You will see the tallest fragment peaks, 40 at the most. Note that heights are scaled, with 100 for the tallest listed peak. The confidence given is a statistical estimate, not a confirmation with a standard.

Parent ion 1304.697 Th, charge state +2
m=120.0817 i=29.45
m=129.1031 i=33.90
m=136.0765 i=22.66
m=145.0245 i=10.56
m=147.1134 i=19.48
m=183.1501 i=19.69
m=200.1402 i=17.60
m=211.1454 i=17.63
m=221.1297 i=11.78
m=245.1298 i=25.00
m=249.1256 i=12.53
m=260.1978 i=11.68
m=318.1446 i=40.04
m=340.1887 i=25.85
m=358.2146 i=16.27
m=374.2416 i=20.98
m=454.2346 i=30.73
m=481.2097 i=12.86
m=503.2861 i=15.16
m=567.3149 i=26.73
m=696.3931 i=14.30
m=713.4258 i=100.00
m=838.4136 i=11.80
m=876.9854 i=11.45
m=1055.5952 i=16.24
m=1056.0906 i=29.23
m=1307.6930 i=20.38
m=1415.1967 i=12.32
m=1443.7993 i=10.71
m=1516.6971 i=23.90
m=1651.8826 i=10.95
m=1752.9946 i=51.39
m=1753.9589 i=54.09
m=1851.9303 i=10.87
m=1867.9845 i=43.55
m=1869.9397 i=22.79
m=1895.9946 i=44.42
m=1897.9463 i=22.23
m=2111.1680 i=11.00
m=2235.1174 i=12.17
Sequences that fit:
1. FTSYPFIPGRPTPAYTVPLENLK (probable)
Molecular formula: C125H186N28O33; Calculated monoisotopic mass: 2607.3737 Da; Explained intensity: 75%; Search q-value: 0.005; Protein match: Uncharacterized protein (CAALFM_C105210CA, A0A1D8PDG9); Organism: Candida albicans; Neutral mass: 2607.379 Da; Stretches of unproven order: F1-T2, S3-Y4, P5-I7, P8-V17, P18-L19
Peak identities:
ion	m/z
y1	147.11
y2	260.20
y3	374.24
y4	503.29
y6	713.43
y16	1752.99
y16++	876.99
y19++	1055.60
b2	249.13
b17	1895.99
y1-H2O	129.10
y6-NH3	696.39
b3-H2O	318.14
b4-H2O	481.21
b7-H2O	838.41
a2	221.13
a17	1867.98
int(IP-CO)	183.15
int(IP)	211.15
int(PF)	245.13
int(PLE)	340.19
int(PFI)	358.21
int(PLEN)	454.23
int(PLENL)	567.31
imm(F)	120.08
imm(Y)	136.08
y19++ isotope	1056.09

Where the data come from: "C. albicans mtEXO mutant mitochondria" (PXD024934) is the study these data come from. The sample under study is from Candida albicans. Recorded for this sample: material: isolated mitochondria; extract: FASP trypsin digest. Digest: trypsin. The peptide ions were fragmented by HCD; the mass spectrometer was LTQ Orbitrap Elite.